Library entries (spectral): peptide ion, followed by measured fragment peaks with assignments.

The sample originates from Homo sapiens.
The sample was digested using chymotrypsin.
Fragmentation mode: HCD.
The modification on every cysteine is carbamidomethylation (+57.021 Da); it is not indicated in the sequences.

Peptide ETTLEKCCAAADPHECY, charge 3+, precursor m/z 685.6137
mz=182.081, RelativeIntensity=4, ion=y1
mz=185.092, RelativeIntensity=9
mz=187.144, RelativeIntensity=7, ion=internal TL-CO
mz=203.103, RelativeIntensity=9, ion=a2
mz=213.087, RelativeIntensity=7, ion=b2-H2O
mz=215.139, RelativeIntensity=4, ion=internal TL
mz=231.098, RelativeIntensity=4, ion=b2
mz=235.119, RelativeIntensity=19, ion=internal PH
mz=240.134, RelativeIntensity=5
mz=267.109, RelativeIntensity=3, ion=internal HE
mz=296.124, RelativeIntensity=5
mz=314.135, RelativeIntensity=9, ion=b3-H2O
mz=342.112, RelativeIntensity=4, ion=y2
mz=364.162, RelativeIntensity=11, ion=internal PHE
mz=392.106, RelativeIntensity=4, ion=internal CCA
mz=399.224, RelativeIntensity=7
mz=427.219, RelativeIntensity=10, ion=b4-H2O
mz=520.201, RelativeIntensity=5, ion=internal KCCA
mz=524.193, RelativeIntensity=8, ion=internal PHEC
mz=556.262, RelativeIntensity=6, ion=b5-H2O
mz=608.214, RelativeIntensity=13, ion=y4
mz=618.198, RelativeIntensity=5
mz=621.261, RelativeIntensity=4
mz=662.911, RelativeIntensity=6
mz=663.412, RelativeIntensity=6
mz=687.256, RelativeIntensity=7, ion=y5-H2O
mz=705.267, RelativeIntensity=100, ion=y5
mz=777.302, RelativeIntensity=8
mz=820.294, RelativeIntensity=7, ion=y6
mz=844.387, RelativeIntensity=5, ion=b7-H2O
mz=891.330, RelativeIntensity=11, ion=y7
mz=906.345, RelativeIntensity=8
mz=913.407, RelativeIntensity=6
mz=962.367, RelativeIntensity=14, ion=y8
mz=1004.418, RelativeIntensity=5, ion=b8-H2O
mz=1019.429, RelativeIntensity=4
mz=1033.405, RelativeIntensity=7, ion=y9
mz=1120.476, RelativeIntensity=7
mz=1193.434, RelativeIntensity=3, ion=y10
mz=1353.465, RelativeIntensity=4, ion=y11
ID confidence: very high, 99%